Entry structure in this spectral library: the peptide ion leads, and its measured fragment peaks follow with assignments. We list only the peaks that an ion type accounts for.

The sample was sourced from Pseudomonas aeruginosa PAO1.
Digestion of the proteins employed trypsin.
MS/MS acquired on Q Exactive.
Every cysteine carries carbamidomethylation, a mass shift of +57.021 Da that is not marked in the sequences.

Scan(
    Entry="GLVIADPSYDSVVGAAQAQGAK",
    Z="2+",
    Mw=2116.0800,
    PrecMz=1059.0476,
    mz=[171.113, 185.165, 213.159, 270.181, 300.156, 355.272, 383.264, 399.226, 403.230, 426.308, 454.303, 463.181, 474.266, 602.327, 673.363, 801.422, 900.491, 1086.591, 1201.618, 1202.618, 1451.703, 1548.770, 1663.784, 1734.839, 1847.927],
    intensity=[155, 56, 45, 957, 65, 47, 194, 49, 64, 43, 40, 129, 76, 125, 292, 509, 423, 257, 155, 171, 59, 1000, 283, 234, 45],
    annotation=["b2", "int. LV-CO", "int. LV", "b3", "int. IAD", "a4", "b4", "int. VIAD", "y4", "a5", "b5", "int. DPSY", "y5", "y6", "y7", "y9", "y10", "y12", "y13", "y13 M+1", "y15", "y16", "y17", "y18", "y19"]
)
Reliability: confident

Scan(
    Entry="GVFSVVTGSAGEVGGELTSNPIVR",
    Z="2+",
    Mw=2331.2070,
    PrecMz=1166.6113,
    mz=[175.118, 274.187, 304.165, 325.186, 373.186, 391.197, 424.254, 462.272, 472.254, 484.323, 490.265, 571.323, 589.333, 598.365, 672.370, 685.399, 690.382, 729.392, 786.445, 816.418, 887.465, 899.529, 1028.574, 1085.592, 1142.613, 1241.683, 1370.726, 1427.746, 1498.780, 1585.817, 1642.838, 1725.879, 1743.883, 1842.952],
    intensity=[166, 75, 114, 377, 368, 174, 163, 117, 479, 463, 177, 100, 101, 169, 93, 189, 83, 63, 252, 77, 75, 222, 76, 227, 962, 507, 193, 920, 449, 362, 877, 89, 1000, 598],
    annotation=["y1", "y2", "b3", "int. NPI", "b4-H2O", "b4", "int. NPIV", "a5", "b5-H2O", "y4", "b5", "b6-H2O", "b6", "y5", "b7-H2O", "y6", "b7", "b8-H2O", "y7", "b9-H2O", "b10-H2O", "y8", "y9", "y10", "y11", "y12", "y13", "y14", "y15", "y16", "y17", "y18-H2O", "y18", "y19"]
)
Reliability: confident